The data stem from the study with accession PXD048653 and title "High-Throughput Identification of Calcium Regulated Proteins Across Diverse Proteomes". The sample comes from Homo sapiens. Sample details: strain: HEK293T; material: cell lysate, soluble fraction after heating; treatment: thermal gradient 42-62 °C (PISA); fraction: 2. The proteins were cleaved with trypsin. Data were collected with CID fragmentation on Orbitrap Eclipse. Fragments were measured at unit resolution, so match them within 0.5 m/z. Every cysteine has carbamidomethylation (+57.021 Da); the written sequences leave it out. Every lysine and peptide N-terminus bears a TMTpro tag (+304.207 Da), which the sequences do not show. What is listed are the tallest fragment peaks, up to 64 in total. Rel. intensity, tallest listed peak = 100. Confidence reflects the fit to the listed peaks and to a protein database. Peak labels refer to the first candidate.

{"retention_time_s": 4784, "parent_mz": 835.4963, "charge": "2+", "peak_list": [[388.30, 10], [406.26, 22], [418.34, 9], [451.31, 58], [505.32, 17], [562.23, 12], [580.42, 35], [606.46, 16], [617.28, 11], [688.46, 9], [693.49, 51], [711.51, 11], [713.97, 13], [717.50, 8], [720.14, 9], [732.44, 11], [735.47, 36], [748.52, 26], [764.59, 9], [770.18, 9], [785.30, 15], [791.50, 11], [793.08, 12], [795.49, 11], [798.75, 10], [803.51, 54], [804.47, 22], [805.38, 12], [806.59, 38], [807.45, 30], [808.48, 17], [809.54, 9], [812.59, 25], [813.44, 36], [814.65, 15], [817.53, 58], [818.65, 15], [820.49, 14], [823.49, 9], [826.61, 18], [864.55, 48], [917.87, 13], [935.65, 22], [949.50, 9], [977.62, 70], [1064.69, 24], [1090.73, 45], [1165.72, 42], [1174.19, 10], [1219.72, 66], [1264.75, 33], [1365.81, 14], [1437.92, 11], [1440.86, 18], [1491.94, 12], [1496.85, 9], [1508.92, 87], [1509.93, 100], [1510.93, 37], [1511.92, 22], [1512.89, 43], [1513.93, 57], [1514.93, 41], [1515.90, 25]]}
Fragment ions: 451.31 y1 +K, 580.42 y2 +E, 693.49 y3 +L, 806.59 y4 +I, 935.65 y5 +E, 1064.69 y6 +E, 1165.72 y7 +T, 1264.75 y8 +V, 406.26 b1 +T, 505.32 b2 +V, 606.46 b3 +T, 735.47 b4 +E, 864.55 b5 +E, 977.62 b6 +I, 1090.73 b7 +L, 1219.72 b8 +E, 717.50 b4-H2O, 826.61 parent-H2O^2+
Putative peptide: TVTEEILEK (confidence 0.99)
Modifications: only the fixed ones
Chemical formula: C62[13C]14H130N12[15N]4O24
Monoisotopic mass: 1668.9795 Da
Matched intensity: 39%
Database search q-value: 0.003
Neutral mass: 1668.978 Da